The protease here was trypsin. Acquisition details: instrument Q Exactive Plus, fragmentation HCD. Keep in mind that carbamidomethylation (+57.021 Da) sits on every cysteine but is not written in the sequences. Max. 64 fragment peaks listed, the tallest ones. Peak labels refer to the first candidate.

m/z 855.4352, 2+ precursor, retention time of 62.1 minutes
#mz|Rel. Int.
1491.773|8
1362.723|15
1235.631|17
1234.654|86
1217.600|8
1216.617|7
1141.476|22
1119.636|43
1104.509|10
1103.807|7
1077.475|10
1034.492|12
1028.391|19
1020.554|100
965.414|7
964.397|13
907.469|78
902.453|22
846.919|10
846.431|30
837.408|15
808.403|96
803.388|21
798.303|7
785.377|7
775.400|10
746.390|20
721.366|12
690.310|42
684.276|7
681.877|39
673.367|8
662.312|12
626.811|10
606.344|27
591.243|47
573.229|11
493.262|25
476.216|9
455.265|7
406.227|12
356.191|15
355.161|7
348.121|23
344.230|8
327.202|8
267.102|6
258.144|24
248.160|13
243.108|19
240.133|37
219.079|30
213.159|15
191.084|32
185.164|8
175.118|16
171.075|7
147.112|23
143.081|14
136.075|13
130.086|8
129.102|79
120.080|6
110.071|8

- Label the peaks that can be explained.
  147.112,y1 +K
248.160,y2 +T
406.227,y4 +GT
493.262,y5 +S
606.344,y6 +I
721.366,y7 +D
808.403,y8 +S
907.469,y9 +V
1020.554,y10 +L
1119.636,y11 +V
1234.654,y12 +D
1362.723,y13 +K
681.877,y13²⁺
1491.773,y14 +E
746.390,y14²⁺
219.079,b2 +SM
348.121,b3 +E
476.216,b4 +K
591.243,b5 +D
690.310,b6 +V
803.388,b7 +L
902.453,b8 +V
1104.509,b10 +SD
1217.600,b11 +I
129.102,y1-H2O
130.086,y1-NH3
673.367,y13-NH3²⁺
573.229,b5-H2O
785.377,b7-H2O
191.084,a2
662.312,a6
775.400,a7
846.431,p-H2O²⁺
846.919,p-NH3²⁺
185.164,VL-CO internal
213.159,VL internal
240.133,EK-H2O internal
258.144,EK internal

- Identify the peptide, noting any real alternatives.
  SMEKDVLVSDISGTTK (almost certain)

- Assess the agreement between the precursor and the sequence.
  That is an error of +0.3 ppm, since the calculated m/z is 855.4349.

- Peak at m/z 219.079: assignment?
  The peak at m/z 219.079 is the ion b2, which here means the first 2 residues (SM), charge 1+.

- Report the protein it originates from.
  Uncharacterized protein (AXG93_773s1860, A0A176WCI0), residues 22 to 37.